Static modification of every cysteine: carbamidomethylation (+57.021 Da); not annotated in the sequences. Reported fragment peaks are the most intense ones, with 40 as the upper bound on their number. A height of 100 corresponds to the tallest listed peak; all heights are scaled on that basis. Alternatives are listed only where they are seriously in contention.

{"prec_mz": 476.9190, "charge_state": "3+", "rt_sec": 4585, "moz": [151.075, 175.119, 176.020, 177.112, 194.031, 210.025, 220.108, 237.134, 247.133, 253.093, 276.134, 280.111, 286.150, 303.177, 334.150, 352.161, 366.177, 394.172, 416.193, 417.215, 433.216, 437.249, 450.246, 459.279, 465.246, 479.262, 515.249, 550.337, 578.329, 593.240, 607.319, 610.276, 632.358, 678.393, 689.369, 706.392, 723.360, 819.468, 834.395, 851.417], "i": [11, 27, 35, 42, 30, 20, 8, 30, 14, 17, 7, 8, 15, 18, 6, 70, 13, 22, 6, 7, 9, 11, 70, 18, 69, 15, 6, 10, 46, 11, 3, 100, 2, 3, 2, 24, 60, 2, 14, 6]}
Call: VHDLLQLCFQR
Probability correct: 0.99
Competing matches: none in contention
Formula: C63H101N19O17S
Calculated mass: 1427.7344 Da
Intensity explained: 72%
Cleavages seen: 9 of 10
Measured neutral mass: 1427.735 Da
Stretches of unproven order: V1-H2
Matched peaks:
175.12 → y1+
237.13 → b2+
253.09 → int HD
276.13 → int FQ
286.15 → y2-NH3+
303.18 → y2+
334.15 → b3-H2O+
352.16 → b3+
366.18 → int HDL
433.22 → y3-NH3+
437.25 → a4+
450.25 → y3+
465.25 → b4+
479.26 → int HDLL
550.34 → a5+
578.33 → b5+
610.28 → y4+
678.39 → a6+
706.39 → b6+
723.36 → y5+
819.47 → b7+
834.40 → y6-NH3+
851.42 → y6+

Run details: Organism: Salmo salar. Digestion was done with trypsin. The measurements were made on Q Exactive.